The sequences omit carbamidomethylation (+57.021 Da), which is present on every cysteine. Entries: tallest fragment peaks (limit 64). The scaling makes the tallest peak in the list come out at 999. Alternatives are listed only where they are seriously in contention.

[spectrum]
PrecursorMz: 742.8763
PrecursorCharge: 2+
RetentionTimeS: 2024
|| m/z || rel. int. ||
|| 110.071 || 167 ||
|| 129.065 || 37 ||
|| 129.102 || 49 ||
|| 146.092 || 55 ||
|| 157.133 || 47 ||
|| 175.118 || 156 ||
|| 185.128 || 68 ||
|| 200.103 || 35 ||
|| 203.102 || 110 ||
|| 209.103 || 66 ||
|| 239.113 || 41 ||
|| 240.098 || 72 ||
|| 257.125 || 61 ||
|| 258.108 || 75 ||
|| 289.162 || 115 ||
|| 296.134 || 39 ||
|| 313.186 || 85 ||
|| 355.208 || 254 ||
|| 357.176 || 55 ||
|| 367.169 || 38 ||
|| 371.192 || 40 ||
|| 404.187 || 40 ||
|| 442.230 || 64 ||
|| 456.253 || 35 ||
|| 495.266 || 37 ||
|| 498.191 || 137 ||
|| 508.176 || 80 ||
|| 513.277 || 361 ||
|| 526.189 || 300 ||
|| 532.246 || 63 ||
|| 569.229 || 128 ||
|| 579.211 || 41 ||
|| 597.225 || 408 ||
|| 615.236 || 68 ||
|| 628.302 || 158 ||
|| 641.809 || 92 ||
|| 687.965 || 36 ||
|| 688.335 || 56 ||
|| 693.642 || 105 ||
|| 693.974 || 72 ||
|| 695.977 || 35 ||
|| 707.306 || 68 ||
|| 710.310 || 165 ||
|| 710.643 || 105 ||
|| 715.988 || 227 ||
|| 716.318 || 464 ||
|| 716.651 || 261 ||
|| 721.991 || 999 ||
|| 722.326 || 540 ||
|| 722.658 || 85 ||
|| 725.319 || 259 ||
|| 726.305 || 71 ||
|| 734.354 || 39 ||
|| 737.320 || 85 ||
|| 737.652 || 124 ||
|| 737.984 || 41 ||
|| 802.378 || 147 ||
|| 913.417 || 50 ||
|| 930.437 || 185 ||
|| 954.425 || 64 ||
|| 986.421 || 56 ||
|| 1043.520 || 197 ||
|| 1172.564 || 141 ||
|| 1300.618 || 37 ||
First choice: LAQELQNK(fo)QDNR
Confidence: good, 90%
Theoretical neutral mass: 1483.7379 Da
Explained intensity: 19%
Bonds covered: 10 of 11
Protein match: 11S globulin (BnaA08g13680D, A0A078FMU9)
Protein positions: 254-265
Taxon: Brassica napus
Stretches of unproven order: L1-A2
Explained peaks:
  157.133 a2
  175.118 y1
  185.128 b2
  289.162 y2
  313.186 b3
  404.187 y3
  442.230 b4
  532.246 y4
  641.809 y10-H2O 2+
  688.335 y5
  734.354 precursor-NH3 2+
  802.378 y6
  913.417 y7-NH3
  930.437 y7
  1043.520 y8
  1172.564 y9
  1300.618 y10

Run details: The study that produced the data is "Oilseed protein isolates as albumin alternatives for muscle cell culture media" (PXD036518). The sample: organism: Brassica napus; material: rapeseed protein isolate; extract: alkaline extraction, acid precipitation, soluble at pH 7.2, ultrafiltration 3 kDa. Proteins were digested with trypsin. Spectra were acquired by HCD fragmentation; the instrument was Orbitrap Exploris 480.